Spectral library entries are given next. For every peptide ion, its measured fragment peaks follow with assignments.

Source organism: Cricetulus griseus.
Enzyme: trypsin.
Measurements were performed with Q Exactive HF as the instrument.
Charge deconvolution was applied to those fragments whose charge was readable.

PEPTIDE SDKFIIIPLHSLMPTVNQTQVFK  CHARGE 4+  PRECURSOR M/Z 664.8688
(147.113,8) "y1"
(155.118,13)
(175.119,6)
(183.149,5)
(203.121,25)
(211.144,5)
(228.134,13)
(230.114,5)
(231.116,29)
(294.181,13) "y2"
(330.184,6)
(365.179,6)
(393.251,6) "y3"
(436.219,5)
(460.218,6) "b4-H2O"
(478.229,11) "b4"
(491.795,8)
(530.310,6)
(548.314,8)
(591.312,13) "b5"
(602.386,8)
(622.355,16) "y5"
(626.363,5) "b11 2+"
(662.401,6)
(673.427,9)
(674.419,5)
(679.360,16) "internal PLHSLM"
(704.398,13) "b6"
(715.376,5)
(733.394,9) "y6-NH3"
(772.497,9)
(817.481,8) "b7"
(847.436,6) "y7-NH3"
(864.461,25) "y7"
(872.536,100)
(900.552,11)
(983.569,7)
(1000.594,22)
(1099.659,18)
(1495.831,7) "b13"
Confidence: firm, 99%

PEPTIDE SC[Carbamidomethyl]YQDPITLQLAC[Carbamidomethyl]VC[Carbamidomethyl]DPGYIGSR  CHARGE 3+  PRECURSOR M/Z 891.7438
(157.133,6) "internal LA-CO"
(175.119,7) "y1"
(183.149,6)
(185.128,5) "internal LA"
(223.108,4)
(242.150,6) "internal LQ"
(248.070,9) "b2"
(294.183,5)
(319.172,9) "y3"
(407.154,6) "internal YQD"
(432.256,9) "y4"
(549.281,8)
(648.348,10)
(654.213,5) "b5"
(654.319,8)
(690.345,6)
(731.372,5)
(749.394,100) "y7"
(797.366,11)
(848.466,11)
(864.375,9)
(902.423,4)
(947.390,8) "b8-H2O"
(965.412,6) "b8"
(977.510,7)
(999.474,4)
(1008.515,4)
(1024.450,18) "y9"
(1070.510,6)
(1078.527,6)
(1123.516,9) "y10"
(1135.580,8)
(1156.571,5)
(1183.588,6)
(1192.597,24)
(1263.634,13)
(1268.619,6)
(1283.552,13) "y11"
(1354.585,6) "y12"
(1781.900,11)
Confidence: firm, 99%